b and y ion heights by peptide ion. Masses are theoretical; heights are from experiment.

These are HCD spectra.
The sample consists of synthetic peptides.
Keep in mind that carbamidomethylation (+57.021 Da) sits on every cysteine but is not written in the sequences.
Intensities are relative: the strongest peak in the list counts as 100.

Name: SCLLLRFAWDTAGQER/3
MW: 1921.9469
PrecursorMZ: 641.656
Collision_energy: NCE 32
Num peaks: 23
175.119 20 y1
248.070 67 b2
304.162 4 y2
361.154 22 b3
372.215 6 b6^2+
474.238 3 b4
489.242 41 y4
560.279 32 y5
661.326 49 y6
668.823 15 y11^2+
725.365 45 y12^2+
743.423 10 b6
776.353 38 y7
781.907 71 y13^2+
838.449 100 y14^2+
890.492 4 b7
918.465 5 y15^2+
961.529 22 b8
962.433 13 y8
1033.470 5 y9
1147.608 6 b9
1180.538 6 y10
1262.635 6 b10

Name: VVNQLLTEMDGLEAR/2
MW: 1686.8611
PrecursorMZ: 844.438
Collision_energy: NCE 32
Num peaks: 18
175.119 12 y1
199.144 24 b2
246.156 27 y2
313.187 18 b3
375.199 11 y3
441.246 25 b4
488.283 2 y4
545.304 62 y5
554.330 19 b5
660.331 18 y6
667.414 4 b6
791.372 35 y7
920.414 34 y8
1021.462 100 y9
1134.546 93 y10
1247.630 37 y11
1375.689 7 y12
1489.732 10 y13